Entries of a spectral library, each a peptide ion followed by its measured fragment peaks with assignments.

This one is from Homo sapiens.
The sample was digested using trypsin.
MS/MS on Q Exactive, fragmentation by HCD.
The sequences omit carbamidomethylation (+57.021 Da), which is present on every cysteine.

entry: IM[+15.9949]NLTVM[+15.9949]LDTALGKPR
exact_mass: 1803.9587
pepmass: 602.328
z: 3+
mzs: [129.102, 133.086, 143.071, 147.065, 153.055, 165.076, 177.113, 180.102, 197.129, 261.127, 262.085, 272.173, 311.172, 375.170, 457.291, 559.304, 568.261, 570.374, 586.271, 641.415, 659.866, 742.452, 772.927, 831.458, 857.488, 970.570, 1053.605, 1117.621]
intensities: [1.10, 4.42, 1.54, 1.08, 1.23, 4.21, 1.18, 11.85, 3.04, 5.43, 1.25, 5.48, 1.55, 2.91, 5.74, 2.82, 100.00, 4.54, 15.62, 1.49, 1.28, 5.15, 1.57, 1.28, 4.10, 4.88, 1.06, 2.83]
annotation: [null, null, null, null, null, null, null, null, "b2-CH4SO", "b2", null, "y2", "b3-CH4SO", "b3", "y4", "y10++", null, "y5", null, "y6", null, "y7", "y14++", null, "y8", "y9", "y10-CH4SO", "y10"]
Probability correct: 0.99